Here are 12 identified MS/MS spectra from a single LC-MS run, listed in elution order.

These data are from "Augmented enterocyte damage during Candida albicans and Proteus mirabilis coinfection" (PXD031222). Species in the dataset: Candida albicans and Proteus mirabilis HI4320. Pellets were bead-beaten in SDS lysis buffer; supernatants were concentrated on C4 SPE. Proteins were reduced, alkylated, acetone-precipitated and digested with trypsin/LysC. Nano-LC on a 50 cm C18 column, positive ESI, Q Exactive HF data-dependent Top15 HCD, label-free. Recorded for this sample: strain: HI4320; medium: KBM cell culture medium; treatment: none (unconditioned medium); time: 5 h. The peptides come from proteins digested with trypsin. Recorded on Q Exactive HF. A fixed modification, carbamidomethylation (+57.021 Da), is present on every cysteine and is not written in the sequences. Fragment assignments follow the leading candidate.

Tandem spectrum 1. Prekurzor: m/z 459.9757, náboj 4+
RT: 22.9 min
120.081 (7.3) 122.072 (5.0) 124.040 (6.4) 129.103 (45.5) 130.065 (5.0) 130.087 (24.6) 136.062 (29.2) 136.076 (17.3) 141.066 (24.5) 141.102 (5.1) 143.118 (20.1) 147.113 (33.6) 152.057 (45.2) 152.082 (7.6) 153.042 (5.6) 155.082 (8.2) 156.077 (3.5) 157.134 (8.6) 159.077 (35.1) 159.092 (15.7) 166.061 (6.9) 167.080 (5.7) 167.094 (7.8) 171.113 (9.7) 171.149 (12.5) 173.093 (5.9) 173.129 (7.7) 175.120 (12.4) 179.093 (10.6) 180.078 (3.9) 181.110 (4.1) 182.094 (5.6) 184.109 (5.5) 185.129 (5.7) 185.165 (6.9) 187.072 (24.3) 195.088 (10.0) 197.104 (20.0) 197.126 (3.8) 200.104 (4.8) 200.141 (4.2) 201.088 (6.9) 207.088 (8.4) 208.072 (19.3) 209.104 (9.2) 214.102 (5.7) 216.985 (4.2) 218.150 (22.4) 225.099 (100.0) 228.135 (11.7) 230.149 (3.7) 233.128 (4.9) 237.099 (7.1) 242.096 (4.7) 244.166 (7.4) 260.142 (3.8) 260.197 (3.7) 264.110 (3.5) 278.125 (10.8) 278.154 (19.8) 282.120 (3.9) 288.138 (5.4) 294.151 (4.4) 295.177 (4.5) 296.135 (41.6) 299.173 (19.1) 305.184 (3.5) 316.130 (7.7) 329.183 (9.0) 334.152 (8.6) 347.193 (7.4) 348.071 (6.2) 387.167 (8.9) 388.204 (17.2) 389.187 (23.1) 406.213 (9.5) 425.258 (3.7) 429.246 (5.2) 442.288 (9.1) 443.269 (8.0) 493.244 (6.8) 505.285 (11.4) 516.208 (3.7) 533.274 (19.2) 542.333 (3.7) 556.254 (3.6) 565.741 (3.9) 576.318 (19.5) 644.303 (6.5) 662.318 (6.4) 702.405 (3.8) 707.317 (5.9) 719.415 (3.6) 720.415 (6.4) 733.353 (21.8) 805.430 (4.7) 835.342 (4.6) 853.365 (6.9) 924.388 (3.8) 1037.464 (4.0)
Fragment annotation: 129.103 is y1-H2O | 130.087 is y1-NH3 | 136.076 is immonium Y | 147.113 is y1 | 197.104 is a2 | 207.088 is b2-H2O | 225.099 is b2 | 260.142 is y2-H2O | 264.110 is internal-HSG-H2O | 278.125 is b3-H2O | 278.154 is y2 | 282.120 is internal-HSG | 296.135 is b3 | 299.173 is internal-AVQ | 329.183 is internal-SGIA | 388.204 is y3-H2O | 389.187 is y3-NH3 | 406.213 is y3 | 505.285 is y4 | 556.254 is b5 | 565.741 is b11-H2O^2 | 576.318 is y5
Match: SHAPYSHSHSGIAVQMK
Confidence: 99%
Intensity explained: 39%

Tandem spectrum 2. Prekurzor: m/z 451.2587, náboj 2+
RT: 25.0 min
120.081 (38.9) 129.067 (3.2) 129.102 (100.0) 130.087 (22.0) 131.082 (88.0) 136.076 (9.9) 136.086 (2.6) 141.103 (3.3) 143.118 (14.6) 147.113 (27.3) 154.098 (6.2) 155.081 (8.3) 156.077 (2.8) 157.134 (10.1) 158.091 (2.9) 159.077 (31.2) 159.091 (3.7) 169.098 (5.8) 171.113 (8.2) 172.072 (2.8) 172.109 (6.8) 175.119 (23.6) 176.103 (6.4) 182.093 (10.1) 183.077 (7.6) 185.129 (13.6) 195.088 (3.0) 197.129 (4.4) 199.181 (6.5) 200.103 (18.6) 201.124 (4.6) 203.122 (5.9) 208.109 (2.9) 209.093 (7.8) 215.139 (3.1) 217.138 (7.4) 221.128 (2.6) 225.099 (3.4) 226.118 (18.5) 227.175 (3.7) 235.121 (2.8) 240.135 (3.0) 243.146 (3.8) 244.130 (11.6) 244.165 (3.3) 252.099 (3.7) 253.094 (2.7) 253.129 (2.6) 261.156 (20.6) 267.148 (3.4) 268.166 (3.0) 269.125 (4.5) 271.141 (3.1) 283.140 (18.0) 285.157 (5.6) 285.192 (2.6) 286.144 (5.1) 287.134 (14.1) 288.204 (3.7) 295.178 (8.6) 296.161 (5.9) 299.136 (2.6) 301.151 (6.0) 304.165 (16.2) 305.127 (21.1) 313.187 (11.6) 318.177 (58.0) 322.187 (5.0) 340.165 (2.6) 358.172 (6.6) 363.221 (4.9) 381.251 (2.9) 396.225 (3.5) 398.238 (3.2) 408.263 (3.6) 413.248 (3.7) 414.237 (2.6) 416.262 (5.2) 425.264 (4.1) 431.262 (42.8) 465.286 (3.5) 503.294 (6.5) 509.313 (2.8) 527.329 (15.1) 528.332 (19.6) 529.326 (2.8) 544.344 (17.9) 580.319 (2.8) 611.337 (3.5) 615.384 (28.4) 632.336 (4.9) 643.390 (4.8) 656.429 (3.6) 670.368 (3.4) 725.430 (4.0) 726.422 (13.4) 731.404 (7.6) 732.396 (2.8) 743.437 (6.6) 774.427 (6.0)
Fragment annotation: 129.102 is y1-H2O | 130.087 is y1-NH3 | 131.082 is a2 | 147.113 is y1 | 159.077 is b2 | 243.146 is y2-H2O | 244.130 is y2-NH3 | 261.156 is y2 | 269.125 is b3-H2O | 271.141 is internal-AQA | 285.157 is internal-LGN | 287.134 is b3 | 301.151 is y3-NH3 | 313.187 is internal-QAL | 318.177 is y3 | 340.165 is b4-H2O | 358.172 is b4 | 398.238 is internal-LLGN | 413.248 is y4-H2O | 414.237 is y4-NH3 | 431.262 is y4 | 544.344 is y5 | 615.384 is y6 | 726.422 is y7-NH3 | 743.437 is y7
Match: SAQALLGNK
Confidence: 99%
Intensity explained: 51%

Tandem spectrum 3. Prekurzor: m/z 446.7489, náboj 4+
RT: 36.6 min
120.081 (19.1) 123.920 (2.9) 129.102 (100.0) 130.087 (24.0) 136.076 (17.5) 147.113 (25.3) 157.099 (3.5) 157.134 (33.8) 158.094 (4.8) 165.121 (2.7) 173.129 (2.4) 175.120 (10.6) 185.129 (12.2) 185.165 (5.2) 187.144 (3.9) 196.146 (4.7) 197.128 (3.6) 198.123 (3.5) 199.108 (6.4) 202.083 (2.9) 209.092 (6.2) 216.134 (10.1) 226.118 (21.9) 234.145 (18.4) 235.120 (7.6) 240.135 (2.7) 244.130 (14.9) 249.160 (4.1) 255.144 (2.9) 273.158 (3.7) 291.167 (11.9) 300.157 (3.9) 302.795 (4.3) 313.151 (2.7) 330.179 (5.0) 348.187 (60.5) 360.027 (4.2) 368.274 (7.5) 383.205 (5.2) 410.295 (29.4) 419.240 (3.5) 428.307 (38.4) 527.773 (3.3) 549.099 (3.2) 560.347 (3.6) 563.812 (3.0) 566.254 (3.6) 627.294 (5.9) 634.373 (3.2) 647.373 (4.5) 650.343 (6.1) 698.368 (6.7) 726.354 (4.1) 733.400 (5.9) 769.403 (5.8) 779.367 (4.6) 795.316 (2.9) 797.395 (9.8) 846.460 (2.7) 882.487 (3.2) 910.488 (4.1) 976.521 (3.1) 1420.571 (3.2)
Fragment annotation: 129.102 is y1-H2O | 130.087 is y1-NH3 | 147.113 is y1 | 157.134 is a2 | 185.129 is b2 | 202.083 is internal-GGS | 216.134 is y2-H2O | 234.145 is y2 | 273.158 is y3-H2O | 291.167 is y3 | 300.157 is b3 | 330.179 is y4-H2O | 348.187 is y4 | 383.205 is internal-PER | 527.773 is b9^2 | 560.347 is y6 | 627.294 is internal-PERPM[+15.9949]
Match: ALDKPERPM[+15.9949]VAIVGGSK
Confidence: 99%
Intensity explained: 51%

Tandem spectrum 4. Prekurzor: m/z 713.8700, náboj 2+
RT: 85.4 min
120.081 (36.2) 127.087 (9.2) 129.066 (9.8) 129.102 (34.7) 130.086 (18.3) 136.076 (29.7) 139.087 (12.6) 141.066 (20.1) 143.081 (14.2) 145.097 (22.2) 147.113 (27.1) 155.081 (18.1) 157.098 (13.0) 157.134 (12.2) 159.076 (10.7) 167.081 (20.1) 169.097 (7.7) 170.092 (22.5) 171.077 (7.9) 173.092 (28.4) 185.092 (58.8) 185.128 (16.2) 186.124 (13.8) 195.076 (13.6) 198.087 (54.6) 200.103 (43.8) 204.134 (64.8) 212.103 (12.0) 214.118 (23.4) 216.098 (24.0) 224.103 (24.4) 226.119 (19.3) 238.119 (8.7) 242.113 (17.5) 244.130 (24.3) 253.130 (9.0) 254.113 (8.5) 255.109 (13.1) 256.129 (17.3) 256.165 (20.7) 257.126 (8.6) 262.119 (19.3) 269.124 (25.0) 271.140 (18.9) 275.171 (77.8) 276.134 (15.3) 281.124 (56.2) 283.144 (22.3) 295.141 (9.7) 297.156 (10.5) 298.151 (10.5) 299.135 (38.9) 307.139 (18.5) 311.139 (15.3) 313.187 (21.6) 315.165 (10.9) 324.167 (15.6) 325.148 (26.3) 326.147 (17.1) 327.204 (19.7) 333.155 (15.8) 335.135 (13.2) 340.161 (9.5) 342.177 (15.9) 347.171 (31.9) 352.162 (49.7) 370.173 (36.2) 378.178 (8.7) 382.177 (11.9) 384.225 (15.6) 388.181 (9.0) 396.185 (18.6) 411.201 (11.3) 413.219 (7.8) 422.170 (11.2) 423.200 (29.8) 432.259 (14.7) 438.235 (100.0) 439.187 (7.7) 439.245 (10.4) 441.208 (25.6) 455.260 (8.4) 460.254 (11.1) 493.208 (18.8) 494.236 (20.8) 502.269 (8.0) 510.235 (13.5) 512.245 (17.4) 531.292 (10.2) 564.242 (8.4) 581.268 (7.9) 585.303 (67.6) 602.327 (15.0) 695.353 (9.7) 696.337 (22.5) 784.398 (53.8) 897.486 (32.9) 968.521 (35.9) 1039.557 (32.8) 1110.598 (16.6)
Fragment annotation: 120.081 is immonium F | 129.102 is y1-H2O | 130.086 is y1-NH3 | 136.076 is immonium Y | 147.113 is y1 | 186.124 is y2-H2O | 198.087 is b3-H2O | 204.134 is y2 | 214.118 is internal-AAA | 216.098 is b3 | 226.119 is internal-TAA-H2O | 244.130 is internal-TAA | 256.165 is internal-AAL | 275.171 is y3 | 299.135 is b4-H2O | 313.187 is internal-LAQ | 315.165 is internal-TAAA | 327.204 is internal-AAAL | 347.171 is internal-AQF | 370.173 is b5-H2O | 382.177 is internal-FYA | 384.225 is internal-ALAQ | 388.181 is b5 | 438.235 is y4 | 441.208 is b6-H2O | 460.254 is internal-LAQF | 510.235 is internal-AQFY | 512.245 is b7-H2O | 585.303 is y5 | 696.337 is y6-NH3 | 784.398 is y7 | 897.486 is y8 | 968.521 is y9 | 1039.557 is y10 | 1110.598 is y11
Match: GGTTAAALAQFYAGK
Confidence: 99%
Intensity explained: 50%

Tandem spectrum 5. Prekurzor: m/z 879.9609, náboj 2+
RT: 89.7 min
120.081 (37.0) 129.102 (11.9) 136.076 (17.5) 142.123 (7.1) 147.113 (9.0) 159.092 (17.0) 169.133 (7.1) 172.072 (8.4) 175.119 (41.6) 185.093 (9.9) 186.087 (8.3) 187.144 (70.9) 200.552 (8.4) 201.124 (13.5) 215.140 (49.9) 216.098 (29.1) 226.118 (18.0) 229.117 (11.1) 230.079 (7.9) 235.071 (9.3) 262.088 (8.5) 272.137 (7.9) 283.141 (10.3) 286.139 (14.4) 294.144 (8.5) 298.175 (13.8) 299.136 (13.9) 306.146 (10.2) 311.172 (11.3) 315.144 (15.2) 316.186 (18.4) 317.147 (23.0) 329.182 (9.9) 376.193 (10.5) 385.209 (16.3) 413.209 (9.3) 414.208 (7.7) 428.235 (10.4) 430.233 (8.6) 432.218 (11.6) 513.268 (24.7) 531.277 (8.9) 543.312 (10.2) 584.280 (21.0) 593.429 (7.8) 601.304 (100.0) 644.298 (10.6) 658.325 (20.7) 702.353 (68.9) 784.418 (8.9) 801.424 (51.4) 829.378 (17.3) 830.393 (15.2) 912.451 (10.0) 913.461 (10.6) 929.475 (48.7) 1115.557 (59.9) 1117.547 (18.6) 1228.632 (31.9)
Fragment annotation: 159.092 is immonium W | 175.119 is y1 | 187.144 is a2 | 201.124 is internal-VT | 215.140 is b2 | 216.098 is internal-SQ | 226.118 is internal-PQ | 272.137 is y2-NH3 | 298.175 is b3-H2O | 299.136 is internal-TSQ-H2O | 311.172 is internal-SQL-H2O | 315.144 is internal-WQ | 316.186 is b3 | 317.147 is internal-TSQ | 329.182 is internal-SQL | 376.193 is y3 | 385.209 is b4-H2O | 513.268 is b5-H2O | 531.277 is b5 | 584.280 is y5-NH3 | 601.304 is y5 | 702.353 is y6 | 801.424 is y7 | 912.451 is y8-NH3 | 913.461 is y8-NH3 13C | 929.475 is y8 | 1115.557 is y9 | 1228.632 is y10
Match: TLTSQLWQVTPQSNR
Confidence: 99%
Intensity explained: 69%

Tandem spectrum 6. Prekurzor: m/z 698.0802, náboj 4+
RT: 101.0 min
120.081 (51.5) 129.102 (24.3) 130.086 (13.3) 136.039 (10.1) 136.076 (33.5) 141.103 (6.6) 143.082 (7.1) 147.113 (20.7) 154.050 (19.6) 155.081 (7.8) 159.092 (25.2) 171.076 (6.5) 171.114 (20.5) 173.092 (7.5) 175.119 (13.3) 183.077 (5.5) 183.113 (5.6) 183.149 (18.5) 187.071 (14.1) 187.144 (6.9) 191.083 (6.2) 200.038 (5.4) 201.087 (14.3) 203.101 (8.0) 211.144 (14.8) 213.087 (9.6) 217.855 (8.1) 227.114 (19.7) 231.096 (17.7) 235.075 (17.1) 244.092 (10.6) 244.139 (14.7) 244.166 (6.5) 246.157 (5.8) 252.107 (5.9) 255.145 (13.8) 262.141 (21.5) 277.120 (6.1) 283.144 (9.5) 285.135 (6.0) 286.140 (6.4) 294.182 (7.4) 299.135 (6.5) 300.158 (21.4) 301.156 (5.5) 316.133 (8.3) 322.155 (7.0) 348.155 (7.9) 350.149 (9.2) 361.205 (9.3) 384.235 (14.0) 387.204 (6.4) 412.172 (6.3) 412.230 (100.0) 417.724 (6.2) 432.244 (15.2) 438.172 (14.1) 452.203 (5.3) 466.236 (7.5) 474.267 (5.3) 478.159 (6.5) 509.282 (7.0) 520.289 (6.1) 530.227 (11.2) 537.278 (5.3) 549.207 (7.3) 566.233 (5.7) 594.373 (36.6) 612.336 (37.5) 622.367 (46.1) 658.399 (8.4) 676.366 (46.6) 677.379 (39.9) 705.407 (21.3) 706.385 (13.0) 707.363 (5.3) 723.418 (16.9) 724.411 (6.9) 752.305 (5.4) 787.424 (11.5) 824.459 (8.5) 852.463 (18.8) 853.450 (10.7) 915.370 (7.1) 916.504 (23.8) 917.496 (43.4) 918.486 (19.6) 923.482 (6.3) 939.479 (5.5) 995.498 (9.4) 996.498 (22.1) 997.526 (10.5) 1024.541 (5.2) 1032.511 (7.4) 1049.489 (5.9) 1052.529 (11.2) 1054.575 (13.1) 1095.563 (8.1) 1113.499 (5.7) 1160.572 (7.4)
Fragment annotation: 120.081 is immonium F | 129.102 is y1-H2O | 130.086 is y1-NH3 | 136.076 is immonium Y | 147.113 is y1 | 159.092 is immonium W | 227.114 is b2-NH3 | 244.139 is b2 | 255.145 is b5^2 | 262.141 is y2 | 286.140 is internal-AVD | 316.133 is internal-PM[+15.9949]A | 348.155 is internal-AEF | 361.205 is y3 | 384.235 is a4 | 412.230 is b4 | 417.724 is b8-H2O^2 | 432.244 is y4 | 438.172 is internal-HNAD | 452.203 is internal-WQH | 509.282 is b5 | 530.227 is internal-PM[+15.9949]AVD | 594.373 is a6 | 612.336 is y6-CH4SO | 622.367 is b6 | 705.407 is b7-H2O | 706.385 is b7-NH3 | 723.418 is b7 | 824.459 is a8 | 852.463 is b8 | 923.482 is b9 | 1024.541 is a10 | 1052.529 is b10 | 1113.499 is y10
Match: SRPAPITEAEFYWQHNADPM[+15.9949]AVDK
Confidence: 99%
Intensity explained: 48%

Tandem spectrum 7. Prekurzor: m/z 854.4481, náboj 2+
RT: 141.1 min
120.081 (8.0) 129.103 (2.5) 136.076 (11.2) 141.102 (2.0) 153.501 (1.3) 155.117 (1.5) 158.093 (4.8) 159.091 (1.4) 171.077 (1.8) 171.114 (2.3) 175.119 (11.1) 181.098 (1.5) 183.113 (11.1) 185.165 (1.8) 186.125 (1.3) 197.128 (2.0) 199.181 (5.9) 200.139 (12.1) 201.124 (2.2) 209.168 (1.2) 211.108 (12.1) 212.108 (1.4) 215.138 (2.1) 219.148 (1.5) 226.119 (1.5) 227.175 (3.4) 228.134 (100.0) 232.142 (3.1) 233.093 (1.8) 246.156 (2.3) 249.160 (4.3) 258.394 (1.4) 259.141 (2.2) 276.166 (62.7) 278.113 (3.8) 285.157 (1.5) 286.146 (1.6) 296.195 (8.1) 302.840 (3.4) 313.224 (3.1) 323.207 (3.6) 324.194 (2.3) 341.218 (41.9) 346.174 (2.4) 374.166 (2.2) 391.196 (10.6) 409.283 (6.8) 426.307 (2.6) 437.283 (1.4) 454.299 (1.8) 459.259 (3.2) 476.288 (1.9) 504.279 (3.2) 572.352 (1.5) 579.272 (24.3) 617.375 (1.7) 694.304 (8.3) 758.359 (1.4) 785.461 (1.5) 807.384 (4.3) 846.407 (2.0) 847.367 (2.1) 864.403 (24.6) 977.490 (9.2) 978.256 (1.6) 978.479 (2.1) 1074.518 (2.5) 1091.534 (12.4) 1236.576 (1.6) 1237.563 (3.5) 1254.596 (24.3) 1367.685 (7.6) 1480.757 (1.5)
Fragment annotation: 136.076 is immonium Y | 158.093 is y1-NH3 | 171.114 is internal-LG | 175.119 is y1 | 199.181 is internal-LI-CO | 200.139 is a2 | 211.108 is b2-NH3 | 227.175 is internal-LI | 228.134 is b2 | 259.141 is y2-NH3 | 276.166 is y2 | 278.113 is internal-YN | 285.157 is internal-NLG | 313.224 is a3 | 323.207 is b3-H2O | 324.194 is b3-NH3 | 341.218 is b3 | 374.166 is y3-NH3 | 391.196 is y3 | 426.307 is a4 | 454.299 is b4 | 504.279 is internal-NLIY | 579.272 is y5 | 694.304 is y6 | 807.384 is y7 | 864.403 is y8 | 977.490 is y9 | 1074.518 is y10-NH3 | 1091.534 is y10 | 1236.576 is y11-H2O | 1237.563 is y11-NH3 | 1254.596 is y11 | 1367.685 is y12 | 1480.757 is y13
Match: LNLIYNLGIDSTDTR
Confidence: 99%
Intensity explained: 81%

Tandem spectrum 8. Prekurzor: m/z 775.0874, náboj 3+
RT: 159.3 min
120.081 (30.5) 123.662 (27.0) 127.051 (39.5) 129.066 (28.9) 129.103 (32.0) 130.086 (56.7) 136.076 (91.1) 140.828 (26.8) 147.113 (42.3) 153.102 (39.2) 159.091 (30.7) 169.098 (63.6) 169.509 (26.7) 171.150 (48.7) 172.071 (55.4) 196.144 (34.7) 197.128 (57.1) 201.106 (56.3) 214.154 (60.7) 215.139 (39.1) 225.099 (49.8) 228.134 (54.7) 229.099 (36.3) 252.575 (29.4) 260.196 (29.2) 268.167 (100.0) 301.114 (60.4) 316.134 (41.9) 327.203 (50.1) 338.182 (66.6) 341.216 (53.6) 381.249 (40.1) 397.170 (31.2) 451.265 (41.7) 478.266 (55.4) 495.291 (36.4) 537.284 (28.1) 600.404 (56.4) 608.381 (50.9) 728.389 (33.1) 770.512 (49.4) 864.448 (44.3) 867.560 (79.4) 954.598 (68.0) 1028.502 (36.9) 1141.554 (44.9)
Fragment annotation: 129.103 is y1-H2O | 130.086 is y1-NH3 | 136.076 is immonium Y | 147.113 is y1 | 172.071 is b2 | 260.196 is y2 | 268.167 is internal-PAV | 301.114 is b3 | 316.134 is internal-PMS | 327.203 is internal-VLN | 338.182 is internal-ISH | 341.216 is internal-LNL | 381.249 is internal-PAVL | 397.170 is b4-NH3 | 451.265 is internal-LISH | 495.291 is internal-PAVLN | 600.404 is y5 | 770.512 is y7 | 864.448 is b8 | 867.560 is y8 | 954.598 is y9 | 1141.554 is b10
Match: GNELISHLYNPMSPAVLNLIK
Confidence: 99%
Intensity explained: 54%

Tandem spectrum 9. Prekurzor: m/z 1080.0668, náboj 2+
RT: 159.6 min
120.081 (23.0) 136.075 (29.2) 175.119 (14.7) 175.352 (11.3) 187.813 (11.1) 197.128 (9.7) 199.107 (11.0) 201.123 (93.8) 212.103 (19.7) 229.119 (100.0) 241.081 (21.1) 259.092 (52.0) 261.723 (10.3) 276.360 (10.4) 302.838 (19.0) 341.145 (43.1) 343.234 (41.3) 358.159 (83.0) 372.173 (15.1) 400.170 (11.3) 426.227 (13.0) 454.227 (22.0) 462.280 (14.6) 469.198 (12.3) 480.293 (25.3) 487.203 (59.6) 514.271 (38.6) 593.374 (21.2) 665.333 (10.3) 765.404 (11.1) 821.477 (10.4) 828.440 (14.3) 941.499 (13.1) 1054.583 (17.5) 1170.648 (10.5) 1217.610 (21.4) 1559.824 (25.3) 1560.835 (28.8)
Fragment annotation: 197.128 is internal-PV | 201.123 is a2 | 229.119 is b2 | 241.081 is internal-EE-H2O | 259.092 is internal-EE | 341.145 is internal-PEN | 343.234 is y3 | 358.159 is b3 | 372.173 is internal-LEE | 454.227 is internal-IPEN | 462.280 is y4-H2O | 469.198 is b4-H2O | 480.293 is y4 | 487.203 is b4 | 593.374 is y5 | 821.477 is y7 | 828.440 is y15-NH3^2 | 1559.824 is y14 | 1560.835 is y14 13C
Match: DLEEIPENIVADLDIHPVK
Confidence: 90%
Intensity explained: 69%

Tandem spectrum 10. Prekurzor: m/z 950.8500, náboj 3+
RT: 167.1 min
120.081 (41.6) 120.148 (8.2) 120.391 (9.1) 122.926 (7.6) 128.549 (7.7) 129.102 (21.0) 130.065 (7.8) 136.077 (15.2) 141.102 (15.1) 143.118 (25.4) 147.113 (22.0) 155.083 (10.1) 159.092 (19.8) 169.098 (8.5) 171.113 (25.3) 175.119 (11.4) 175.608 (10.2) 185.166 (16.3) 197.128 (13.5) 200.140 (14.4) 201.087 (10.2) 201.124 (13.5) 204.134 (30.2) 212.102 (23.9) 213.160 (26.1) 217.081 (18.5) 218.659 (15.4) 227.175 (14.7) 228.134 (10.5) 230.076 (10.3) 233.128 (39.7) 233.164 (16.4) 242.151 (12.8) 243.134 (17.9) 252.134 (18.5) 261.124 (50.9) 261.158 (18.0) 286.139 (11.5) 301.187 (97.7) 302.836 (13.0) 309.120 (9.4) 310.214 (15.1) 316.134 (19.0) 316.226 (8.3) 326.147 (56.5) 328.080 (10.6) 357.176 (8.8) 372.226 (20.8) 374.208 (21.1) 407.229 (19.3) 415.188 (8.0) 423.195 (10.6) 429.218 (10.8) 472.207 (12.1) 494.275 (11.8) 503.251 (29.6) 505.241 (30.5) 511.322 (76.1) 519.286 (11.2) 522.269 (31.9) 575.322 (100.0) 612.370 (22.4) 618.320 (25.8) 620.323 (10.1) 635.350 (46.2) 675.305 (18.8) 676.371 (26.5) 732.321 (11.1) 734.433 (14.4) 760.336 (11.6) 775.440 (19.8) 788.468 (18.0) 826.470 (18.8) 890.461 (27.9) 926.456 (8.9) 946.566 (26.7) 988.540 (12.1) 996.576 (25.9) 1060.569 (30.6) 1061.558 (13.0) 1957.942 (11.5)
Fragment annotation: 129.102 is y1-H2O | 136.077 is immonium Y | 147.113 is y1 | 185.166 is a2 | 213.160 is b2 | 228.134 is internal-GIG | 230.076 is internal-GDG | 286.139 is internal-DGI | 310.214 is internal-PVI | 316.134 is internal-PAM[+15.9949] | 326.147 is internal-PNN | 374.208 is internal-IPY | 407.229 is y3 | 429.218 is internal-PAM[+15.9949]L | 503.251 is internal-PYIE | 511.322 is y5-CH4SO | 522.269 is y10-NH3^2 | 575.322 is y5 | 612.370 is y6-CH4SO | 635.350 is internal-PNNPVI | 676.371 is y6 | 775.440 is y7 | 826.470 is y8-CH4SO | 890.461 is y8 | 946.566 is b9 | 996.576 is y10-CH4SO | 1060.569 is y10
Match: LVVPNNPVIPYIEGDGIGIDVTPAM[+15.9949]LK
Confidence: 90%
Intensity explained: 45%
Looks chimeric with: AVAEGANM[+15.9949]PTTIAATDAFIEAGVLFAPGK, 3+, precursor 950.48. Ions: 171.113 is b2 | 204.134 is y2 | 242.151 is b3 | 301.187 is y3 | 372.226 is y4 | 788.468 is y8 | 988.540 is y10

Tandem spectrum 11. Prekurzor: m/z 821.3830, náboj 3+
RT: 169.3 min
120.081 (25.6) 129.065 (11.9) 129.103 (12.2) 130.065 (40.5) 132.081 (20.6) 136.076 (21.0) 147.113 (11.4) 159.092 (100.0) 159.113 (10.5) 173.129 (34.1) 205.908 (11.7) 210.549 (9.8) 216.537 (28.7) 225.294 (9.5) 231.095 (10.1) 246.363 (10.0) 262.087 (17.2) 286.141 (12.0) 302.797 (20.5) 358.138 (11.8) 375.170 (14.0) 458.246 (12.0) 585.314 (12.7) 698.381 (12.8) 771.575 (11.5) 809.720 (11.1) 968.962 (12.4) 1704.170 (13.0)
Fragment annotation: 120.081 is immonium F | 129.103 is y1-H2O | 136.076 is immonium Y | 147.113 is y1 | 159.092 is immonium W | 262.087 is b2 | 286.141 is internal-DGI | 358.138 is b3-NH3 | 375.170 is b3 | 585.314 is y4 | 698.381 is y5
Match: M[+15.9949]NIDTDTQWATWDGILQFYK
Confidence: 90%
Intensity explained: 47%

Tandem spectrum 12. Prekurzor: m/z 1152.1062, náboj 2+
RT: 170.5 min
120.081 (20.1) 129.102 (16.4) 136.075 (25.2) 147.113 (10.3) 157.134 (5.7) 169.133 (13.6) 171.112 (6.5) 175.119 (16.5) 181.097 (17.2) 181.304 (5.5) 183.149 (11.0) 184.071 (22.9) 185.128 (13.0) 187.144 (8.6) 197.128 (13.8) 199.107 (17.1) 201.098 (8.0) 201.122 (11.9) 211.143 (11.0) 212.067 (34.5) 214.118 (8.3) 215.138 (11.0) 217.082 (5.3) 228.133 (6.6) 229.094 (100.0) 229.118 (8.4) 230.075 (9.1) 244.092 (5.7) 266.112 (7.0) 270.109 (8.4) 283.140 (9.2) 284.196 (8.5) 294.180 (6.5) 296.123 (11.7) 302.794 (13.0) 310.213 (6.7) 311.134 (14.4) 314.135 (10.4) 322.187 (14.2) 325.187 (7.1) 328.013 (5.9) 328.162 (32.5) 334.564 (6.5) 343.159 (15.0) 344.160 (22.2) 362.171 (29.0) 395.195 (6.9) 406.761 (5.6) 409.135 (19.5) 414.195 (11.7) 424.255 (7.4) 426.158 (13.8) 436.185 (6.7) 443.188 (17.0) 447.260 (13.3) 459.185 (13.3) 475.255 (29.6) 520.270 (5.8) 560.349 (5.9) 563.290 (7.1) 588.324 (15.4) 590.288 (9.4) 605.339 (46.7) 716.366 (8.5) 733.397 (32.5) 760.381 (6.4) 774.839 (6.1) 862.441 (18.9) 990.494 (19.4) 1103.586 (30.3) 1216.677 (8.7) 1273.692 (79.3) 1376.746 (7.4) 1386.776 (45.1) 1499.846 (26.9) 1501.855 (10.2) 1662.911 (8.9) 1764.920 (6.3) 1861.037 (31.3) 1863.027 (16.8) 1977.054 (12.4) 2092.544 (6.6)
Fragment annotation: 120.081 is immonium F | 136.075 is immonium Y | 171.112 is internal-IG | 175.119 is y1 | 181.097 is internal-PT-H2O | 199.107 is internal-PT | 201.098 is a2 | 212.067 is b2-NH3 | 214.118 is internal-NV | 229.094 is b2 | 284.196 is internal-LIG | 296.123 is internal-DPT-H2O | 311.134 is b3-NH3 | 314.135 is internal-DPT | 322.187 is y2 | 328.162 is b3 | 344.160 is internal-PTY-H2O | 362.171 is internal-PTY | 426.158 is b4-NH3 | 443.188 is b4 | 447.260 is internal-YLIG | 475.255 is internal-PTYL | 605.339 is y5 | 716.366 is y6-NH3 | 733.397 is y6 | 862.441 is y7 | 990.494 is y8 | 1103.586 is y9 | 1216.677 is y10 | 1273.692 is y11 | 1386.776 is y12 | 1499.846 is y13 | 1662.911 is y14 | 1861.037 is y16
Match: NNVDPTYLIGLLQEQPSVFR
Confidence: 99%
Intensity explained: 64%